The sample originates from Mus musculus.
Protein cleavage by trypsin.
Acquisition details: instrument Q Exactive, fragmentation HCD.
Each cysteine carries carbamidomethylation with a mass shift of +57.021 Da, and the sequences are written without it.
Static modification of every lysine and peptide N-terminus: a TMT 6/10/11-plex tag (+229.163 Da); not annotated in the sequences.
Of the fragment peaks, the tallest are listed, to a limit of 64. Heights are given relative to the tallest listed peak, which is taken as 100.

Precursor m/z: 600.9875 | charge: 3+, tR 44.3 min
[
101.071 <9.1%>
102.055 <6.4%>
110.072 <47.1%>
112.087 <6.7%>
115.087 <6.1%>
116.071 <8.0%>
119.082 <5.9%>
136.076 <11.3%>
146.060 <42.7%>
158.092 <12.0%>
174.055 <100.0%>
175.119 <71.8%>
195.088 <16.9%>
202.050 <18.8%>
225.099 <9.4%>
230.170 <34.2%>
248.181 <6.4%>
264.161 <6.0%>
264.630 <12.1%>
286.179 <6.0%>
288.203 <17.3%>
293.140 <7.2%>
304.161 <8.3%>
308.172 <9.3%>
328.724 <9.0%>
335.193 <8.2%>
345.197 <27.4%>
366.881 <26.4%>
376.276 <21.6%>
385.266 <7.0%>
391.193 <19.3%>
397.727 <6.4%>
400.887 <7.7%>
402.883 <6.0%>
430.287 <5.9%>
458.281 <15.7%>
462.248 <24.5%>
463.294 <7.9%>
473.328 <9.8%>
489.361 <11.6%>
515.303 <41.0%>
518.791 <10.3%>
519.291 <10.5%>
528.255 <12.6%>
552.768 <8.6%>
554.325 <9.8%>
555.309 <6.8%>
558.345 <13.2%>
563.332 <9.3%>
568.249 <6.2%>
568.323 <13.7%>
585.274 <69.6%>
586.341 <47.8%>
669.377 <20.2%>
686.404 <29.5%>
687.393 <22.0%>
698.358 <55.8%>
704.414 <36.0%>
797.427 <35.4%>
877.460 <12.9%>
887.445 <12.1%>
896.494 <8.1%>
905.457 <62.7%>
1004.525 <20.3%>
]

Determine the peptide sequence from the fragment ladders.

The uncharged mass of the precursor at m/z 600.9875 (3+) is 1799.941 Da.

y fragments, read from the C-terminus, starting with one water and one proton (19.018):
y1 175.119: +156.101 = R
y2 304.161: +129.042 = E
y3 391.193: +87.032 = S
y4 528.255: +137.062 = H
y5 585.274: +57.019 = G
y6 698.358: +113.084 = L/I
y7 797.427: +99.069 = V
y8 896.494: +99.067 = V
How far from the last y ion to MH+? 904.45 = a stretch that the mass alone does not identify

The b-ion series, read from the N-terminus, with a start of 1.007 (one proton):
b1 345.197: +344.190 = D with the terminal +229.16
b2 458.281: +113.084 = L/I
b3 515.303: +57.022 = G
b4 586.341: +71.038 = A
b5 687.393: +101.052 = T
b? 905.457: +218.064 = a mass that would fit A + M(+15.99), or M + S
b? 1004.525: +99.068 = V

Partial sequence: DLGAT<gap 218.064>VVLGHSER. Read L as L or I.

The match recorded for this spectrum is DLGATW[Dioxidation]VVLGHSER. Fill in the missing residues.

W[Dioxidation] accounts for the 218.064 gap (calc. 218.069).
Whole peptide: calculated 1799.937 Da, measured 1799.941.

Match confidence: 90%
Peak identities:
175.119 → y1+
304.161 → y2+
391.193 → y3+
528.255 → y4+
264.630 → y4++
585.274 → y5+
293.140 → y5++
698.358 → y6+
797.427 → y7+
896.494 → y8+
345.197 → b1+
458.281 → b2+
515.303 → b3+
586.341 → b4+
687.393 → b5+
905.457 → b6+
1004.525 → b7+
158.092 → y1-NH3+
568.249 → y5-NH3+
669.377 → b5-H2O+
887.445 → b6-H2O+
430.287 → a2+
558.345 → a4+
877.460 → a6+
195.088 → internal GH
225.099 → internal HS
308.172 → internal LGH
102.055 → immonium E
110.072 → immonium H
112.087 → immonium R-NH3
230.170 → cleaved tag